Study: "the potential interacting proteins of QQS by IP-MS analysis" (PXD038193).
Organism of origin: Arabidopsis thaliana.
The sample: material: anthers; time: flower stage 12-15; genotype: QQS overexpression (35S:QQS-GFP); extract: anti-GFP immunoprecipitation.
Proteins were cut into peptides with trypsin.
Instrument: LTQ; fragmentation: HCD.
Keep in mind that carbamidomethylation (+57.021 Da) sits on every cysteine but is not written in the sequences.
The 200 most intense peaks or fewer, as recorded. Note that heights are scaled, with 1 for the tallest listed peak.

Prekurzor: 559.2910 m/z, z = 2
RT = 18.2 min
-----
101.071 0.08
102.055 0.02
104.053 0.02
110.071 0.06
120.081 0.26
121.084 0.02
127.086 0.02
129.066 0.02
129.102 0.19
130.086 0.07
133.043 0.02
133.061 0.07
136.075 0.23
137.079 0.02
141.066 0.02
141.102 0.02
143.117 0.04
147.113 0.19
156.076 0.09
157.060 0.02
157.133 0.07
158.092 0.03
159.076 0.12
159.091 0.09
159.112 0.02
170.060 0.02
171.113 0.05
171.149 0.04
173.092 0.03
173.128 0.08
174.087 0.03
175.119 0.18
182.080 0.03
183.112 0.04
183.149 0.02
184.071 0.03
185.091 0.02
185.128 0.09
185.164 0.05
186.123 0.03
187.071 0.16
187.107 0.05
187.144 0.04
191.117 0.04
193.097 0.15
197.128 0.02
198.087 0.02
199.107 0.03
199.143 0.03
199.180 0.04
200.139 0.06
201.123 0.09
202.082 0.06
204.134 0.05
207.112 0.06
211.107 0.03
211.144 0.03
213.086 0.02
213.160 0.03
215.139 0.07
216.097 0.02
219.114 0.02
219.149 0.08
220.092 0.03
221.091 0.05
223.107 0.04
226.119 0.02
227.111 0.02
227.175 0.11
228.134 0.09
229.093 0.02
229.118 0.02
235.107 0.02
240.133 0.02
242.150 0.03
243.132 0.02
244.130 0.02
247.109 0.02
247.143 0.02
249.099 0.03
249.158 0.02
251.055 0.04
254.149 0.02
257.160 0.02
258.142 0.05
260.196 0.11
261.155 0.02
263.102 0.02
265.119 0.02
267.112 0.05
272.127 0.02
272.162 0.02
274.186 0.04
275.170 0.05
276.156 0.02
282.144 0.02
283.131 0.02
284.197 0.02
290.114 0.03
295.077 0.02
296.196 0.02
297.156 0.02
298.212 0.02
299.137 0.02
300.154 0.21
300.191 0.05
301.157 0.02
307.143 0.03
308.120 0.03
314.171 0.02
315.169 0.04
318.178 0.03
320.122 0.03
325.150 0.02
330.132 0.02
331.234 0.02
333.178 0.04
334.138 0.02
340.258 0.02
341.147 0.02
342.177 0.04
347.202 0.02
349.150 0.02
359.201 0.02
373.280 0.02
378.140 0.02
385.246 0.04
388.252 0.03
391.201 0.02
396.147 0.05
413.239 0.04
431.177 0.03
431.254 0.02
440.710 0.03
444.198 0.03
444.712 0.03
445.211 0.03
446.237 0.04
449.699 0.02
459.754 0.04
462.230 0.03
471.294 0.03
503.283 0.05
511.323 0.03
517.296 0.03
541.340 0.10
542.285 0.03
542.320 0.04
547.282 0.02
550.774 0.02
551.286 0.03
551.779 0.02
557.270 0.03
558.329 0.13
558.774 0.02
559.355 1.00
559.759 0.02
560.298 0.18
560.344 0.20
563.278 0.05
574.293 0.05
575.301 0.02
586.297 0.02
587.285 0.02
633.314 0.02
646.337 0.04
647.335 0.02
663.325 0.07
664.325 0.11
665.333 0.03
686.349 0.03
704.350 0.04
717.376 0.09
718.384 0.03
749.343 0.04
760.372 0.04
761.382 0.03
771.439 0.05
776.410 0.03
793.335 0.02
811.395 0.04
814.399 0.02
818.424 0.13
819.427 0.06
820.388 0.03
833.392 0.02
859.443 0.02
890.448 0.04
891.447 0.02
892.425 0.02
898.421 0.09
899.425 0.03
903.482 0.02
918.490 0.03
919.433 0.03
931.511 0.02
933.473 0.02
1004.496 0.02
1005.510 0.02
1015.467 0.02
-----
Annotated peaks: 147.113 (y1 +K), 275.170 (y2 +Q), 388.252 (y3 +I), 517.296 (y4 +E), 646.337 (y5 +E), 717.376 (y6 +A), 818.424 (y7 +T), 931.511 (y8 +L), 187.071 (b2 +DA), 300.154 (b3 +L), 129.102 (y1-H2O), 130.086 (y1-NH3), 257.160 (y2-H2O), 258.142 (y2-NH3), 282.144 (b3-H2O), 159.076 (a2), 272.162 (a3), 550.774 (parent-NH3++), 101.071 (immonium Q), 102.055 (immonium E), 301.157 (b3 iso1), 647.335 (y5 iso1), 718.384 (y6 iso1), 819.427 (y7 iso1)
ID: DALTAEEIQK - 0.99
Mods: none
Molecular formula: C47H80N12O19
Theoretical neutral mass: 1116.5663 Da
Share of listed intensity explained: 17%
Bond coverage: 8 of 9
Observed mass: 1116.567 Da
Residues the ladder does not order: D1-A2